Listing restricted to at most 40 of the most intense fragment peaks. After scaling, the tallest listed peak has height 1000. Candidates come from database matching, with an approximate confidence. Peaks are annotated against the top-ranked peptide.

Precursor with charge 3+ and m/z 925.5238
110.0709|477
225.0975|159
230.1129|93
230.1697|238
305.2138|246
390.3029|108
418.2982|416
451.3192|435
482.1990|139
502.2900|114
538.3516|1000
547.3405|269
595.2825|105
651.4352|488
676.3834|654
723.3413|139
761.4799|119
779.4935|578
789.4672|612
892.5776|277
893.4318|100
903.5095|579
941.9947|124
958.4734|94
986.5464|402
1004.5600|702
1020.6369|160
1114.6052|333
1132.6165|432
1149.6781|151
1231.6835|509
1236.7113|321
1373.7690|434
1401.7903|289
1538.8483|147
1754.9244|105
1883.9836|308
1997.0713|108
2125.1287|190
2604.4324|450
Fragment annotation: immonium H = 110.0709, int. HS = 225.0975, int. TQ = 230.1129, intact tag = 305.2138, a1 = 390.3029, b1 = 418.2982, y1 = 451.3192, int. HSEQ = 482.1990, y2 = 538.3516, b2 = 547.3405, y3 = 651.4352, b3 = 676.3834, y4-H2O = 761.4799, y4 = 779.4935, b4 = 789.4672, y5 = 892.5776, b5 = 903.5095, b14(2+) = 941.9947, b6-H2O = 986.5464, b6 = 1004.5600, y6 = 1020.6369, y17(2+) = 1114.6052, b7 = 1132.6165, y7 = 1149.6781, b8 = 1231.6835, y8 = 1236.7113, y9 = 1373.7690, b10 = 1401.7903, b11 = 1538.8483, b13 = 1754.9244
Interpretation: (+304.21)-IEELNTQVAVHSEQIQISK(+304.21)
Est. probability: 0.99
Chemical formula: C109[13C]14H206N28[15N]4O39 | Error: +0.9 ppm | Backbone bonds with an ion: 17 of 18 | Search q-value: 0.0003 | Protein: Keratin, type I cytoskeletal 19 (Krt19, P19001) | Residues: 278-296 | Organism: Mus musculus | Residues the ladder does not order: A9-V10

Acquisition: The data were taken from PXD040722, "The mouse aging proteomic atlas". Organism of origin: Mus musculus. Conditions of this sample: strain: C57BL/6J; genotype: wild type; mixed in run: ages 6, 15, 24 and 30 months. Peptides were produced with trypsin as the protease. Data acquired on Orbitrap Fusion Lumos.